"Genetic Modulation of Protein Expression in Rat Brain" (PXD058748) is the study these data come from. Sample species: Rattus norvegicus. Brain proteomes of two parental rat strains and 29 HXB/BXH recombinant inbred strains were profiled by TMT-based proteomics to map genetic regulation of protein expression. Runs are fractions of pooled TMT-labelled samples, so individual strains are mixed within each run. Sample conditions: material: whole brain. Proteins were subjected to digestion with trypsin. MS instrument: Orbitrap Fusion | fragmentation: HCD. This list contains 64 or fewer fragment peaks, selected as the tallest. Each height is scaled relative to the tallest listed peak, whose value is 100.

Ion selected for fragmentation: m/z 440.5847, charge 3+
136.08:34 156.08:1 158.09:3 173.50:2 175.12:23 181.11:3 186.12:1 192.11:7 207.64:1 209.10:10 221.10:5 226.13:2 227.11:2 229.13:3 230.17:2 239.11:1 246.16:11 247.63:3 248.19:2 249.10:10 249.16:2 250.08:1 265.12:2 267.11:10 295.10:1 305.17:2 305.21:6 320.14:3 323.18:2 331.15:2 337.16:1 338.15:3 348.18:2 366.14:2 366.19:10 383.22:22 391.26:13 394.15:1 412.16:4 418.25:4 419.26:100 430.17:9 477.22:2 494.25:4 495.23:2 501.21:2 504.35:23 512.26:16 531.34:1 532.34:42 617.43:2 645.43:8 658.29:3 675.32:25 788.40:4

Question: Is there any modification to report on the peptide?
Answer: Yes, the peptide bears a TMTpro tag on the N-terminus.

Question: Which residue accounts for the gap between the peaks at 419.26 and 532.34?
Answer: A residue mass of 113.08, that of leucine or isoleucine (L/I), matches the observed gap of 113.08.

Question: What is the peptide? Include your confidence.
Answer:
  [TMTpro]-NLLYEHAR (99%)

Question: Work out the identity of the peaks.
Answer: 175.12 y1 +R, 246.16 y2 +A, 383.22 y3 +H, 192.11 y3++, 512.26 y4 +E, 675.32 y5 +Y, 788.40 y6 +L, 419.26 b1 +[TMTpro]-N, 532.34 b2 +L, 645.43 b3 +L, 158.09 y1-NH3, 229.13 y2-NH3, 366.19 y3-NH3, 494.25 y4-H2O, 495.23 y4-NH3, 247.63 y4-H2O++, 658.29 y5-NH3, 391.26 a1, 504.35 a2, 617.43 a3, 181.11 int HA-CO, 209.10 int HA, 239.11 int EH-CO, 249.10 int EH-H2O, 267.11 int EH, 320.14 int EHA-H2O, 338.15 int EHA, 412.16 int YEH-H2O, 430.17 int YEH, 501.21 int YEHA, 136.08 imm. Y, 305.21 intact tag

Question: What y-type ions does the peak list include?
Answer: y1, y2, y3, y4, y5 and y6.

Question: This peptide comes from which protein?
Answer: Serine--tRNA ligase, mitochondrial (Sars2, D3ZM09), residues 42 to 49.

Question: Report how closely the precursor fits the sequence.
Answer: The deviation from the calculated m/z of 440.5846 is +0.3 ppm.

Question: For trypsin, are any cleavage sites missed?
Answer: Missed sites: 0.